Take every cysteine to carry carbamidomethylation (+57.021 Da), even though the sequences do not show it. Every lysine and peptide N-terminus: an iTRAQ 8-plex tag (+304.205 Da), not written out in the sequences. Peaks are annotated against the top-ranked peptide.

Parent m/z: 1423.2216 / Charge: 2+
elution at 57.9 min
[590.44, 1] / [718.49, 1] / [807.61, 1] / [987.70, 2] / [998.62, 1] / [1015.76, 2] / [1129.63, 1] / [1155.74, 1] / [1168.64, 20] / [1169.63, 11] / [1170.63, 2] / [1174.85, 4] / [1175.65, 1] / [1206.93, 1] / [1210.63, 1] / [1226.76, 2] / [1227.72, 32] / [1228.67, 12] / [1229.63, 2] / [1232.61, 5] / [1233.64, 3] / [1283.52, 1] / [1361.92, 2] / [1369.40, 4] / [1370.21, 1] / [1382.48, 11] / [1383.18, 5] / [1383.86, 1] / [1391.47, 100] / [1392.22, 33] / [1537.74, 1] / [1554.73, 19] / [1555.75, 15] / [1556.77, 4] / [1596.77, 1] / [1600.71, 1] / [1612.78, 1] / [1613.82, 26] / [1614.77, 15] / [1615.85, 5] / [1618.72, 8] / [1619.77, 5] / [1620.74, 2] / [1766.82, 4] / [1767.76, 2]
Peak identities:
m/z 1232.61: y10+
m/z 1618.72: y14+
m/z 1227.72: b8+
m/z 1613.82: b12+
m/z 998.62: b6-NH3+
m/z 1210.63: b8-NH3+
m/z 1228.67: b8+ 13C
m/z 1233.64: y10+ 13C
m/z 1614.77: b12+ 13C
m/z 1619.77: y14+ 13C
Plausible peptides:
1) ERQPTVPDSLADYITAAYVEM[+15.9949]R - very likely
Mods: oxidation on M21
Formula: C117[13C]7H197N32[15N]O41S
Cleavages seen: 2 of 21
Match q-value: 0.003
Protein: DNA replication licensing factor MCM7 (Mcm7, A6KSS8)
Protein positions: 568-589
Neutral mass: 2844.429 Da
Order not shown by the fragments: E1-D8, S9-D12, Y13-R22

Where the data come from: Sample species: Rattus rattus. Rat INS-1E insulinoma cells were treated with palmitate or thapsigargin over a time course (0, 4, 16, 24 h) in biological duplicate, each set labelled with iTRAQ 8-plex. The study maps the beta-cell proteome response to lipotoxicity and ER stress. Sample conditions: material: INS-1E insulinoma cells; strain: INS-1E. Enzyme used for proteolysis: trypsin. Acquired on LTQ Orbitrap Velos with CID. MS2 resolution: low (0.5 m/z tolerance).